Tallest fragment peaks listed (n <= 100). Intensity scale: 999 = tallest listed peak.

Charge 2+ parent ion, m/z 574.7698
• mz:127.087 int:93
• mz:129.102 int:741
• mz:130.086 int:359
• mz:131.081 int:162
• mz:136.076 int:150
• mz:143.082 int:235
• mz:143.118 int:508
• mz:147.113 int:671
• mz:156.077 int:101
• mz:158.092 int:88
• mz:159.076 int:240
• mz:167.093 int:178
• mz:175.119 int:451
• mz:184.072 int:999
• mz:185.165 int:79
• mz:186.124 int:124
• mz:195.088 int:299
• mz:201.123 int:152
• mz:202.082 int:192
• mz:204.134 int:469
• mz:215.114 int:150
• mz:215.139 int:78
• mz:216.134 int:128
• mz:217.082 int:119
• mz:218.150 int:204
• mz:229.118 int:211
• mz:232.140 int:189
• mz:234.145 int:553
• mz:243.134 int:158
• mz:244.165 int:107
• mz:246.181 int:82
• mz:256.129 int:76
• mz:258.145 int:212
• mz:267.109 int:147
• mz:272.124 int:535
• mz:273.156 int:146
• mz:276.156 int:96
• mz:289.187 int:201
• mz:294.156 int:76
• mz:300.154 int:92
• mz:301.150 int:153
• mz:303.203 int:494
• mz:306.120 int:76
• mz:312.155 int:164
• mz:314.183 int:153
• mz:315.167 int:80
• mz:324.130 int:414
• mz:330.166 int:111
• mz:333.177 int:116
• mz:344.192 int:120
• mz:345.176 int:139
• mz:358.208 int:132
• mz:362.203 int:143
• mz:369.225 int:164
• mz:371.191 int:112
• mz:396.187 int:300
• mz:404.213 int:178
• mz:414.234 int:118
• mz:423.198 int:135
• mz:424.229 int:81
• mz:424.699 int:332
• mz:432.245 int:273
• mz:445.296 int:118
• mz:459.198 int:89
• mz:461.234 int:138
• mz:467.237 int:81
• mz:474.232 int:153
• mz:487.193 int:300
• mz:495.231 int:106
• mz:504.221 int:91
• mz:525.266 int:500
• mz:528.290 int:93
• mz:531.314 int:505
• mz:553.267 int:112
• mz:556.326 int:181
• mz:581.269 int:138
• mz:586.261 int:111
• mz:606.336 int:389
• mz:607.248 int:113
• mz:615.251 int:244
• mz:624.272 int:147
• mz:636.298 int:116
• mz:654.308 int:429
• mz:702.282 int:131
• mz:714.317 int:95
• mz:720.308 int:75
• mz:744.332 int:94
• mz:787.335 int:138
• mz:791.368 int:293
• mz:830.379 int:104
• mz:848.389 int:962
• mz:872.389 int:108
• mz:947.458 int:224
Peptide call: [Carbamyl]-SAVGHEYQSK
Estimated probability: 0.99
Theoretical neutral mass: 1147.5258 Da
Mass error: -0.7 ppm
Matched intensity: 46%
Ion assignments: 147.113 -> y1 +K | 234.145 -> y2 +S | 362.203 -> y3 +Q | 525.266 -> y4 +Y | 654.308 -> y5 +E | 791.368 -> y6 +H | 396.187 -> y6^2+ | 848.389 -> y7 +G | 424.699 -> y7^2+ | 947.458 -> y8 +V | 474.232 -> y8^2+ | 202.082 -> b2 +[Carbamyl]-SA | 301.150 -> b3 +V | 495.231 -> b5 +GH | 624.272 -> b6 +E | 787.335 -> b7 +Y | 129.102 -> y1-H2O | 130.086 -> y1-NH3 | 216.134 -> y2-H2O | 344.192 -> y3-H2O | 345.176 -> y3-NH3 | 636.298 -> y5-H2O | 830.379 -> y7-H2O | 184.072 -> b2-H2O | 273.156 -> a3 | 467.237 -> a5 | 294.156 -> int(VGH) | 306.120 -> int(GHE-H2O) | 324.130 -> int(GHE) | 423.198 -> int(VGHE) | 487.193 -> int(GHEY) | 136.076 -> immonium Y

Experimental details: This sample is of Homo sapiens origin. Conditions of this sample: clinical group: histologically normal; time: fetal; material: brain; extract: basic reversed-phase peptide fractionation; method: basic reversed-phase fractionation, LTQ Orbitrap Elite; fraction: 13. Proteolysis was carried out with trypsin. The fragmentation method was HCD.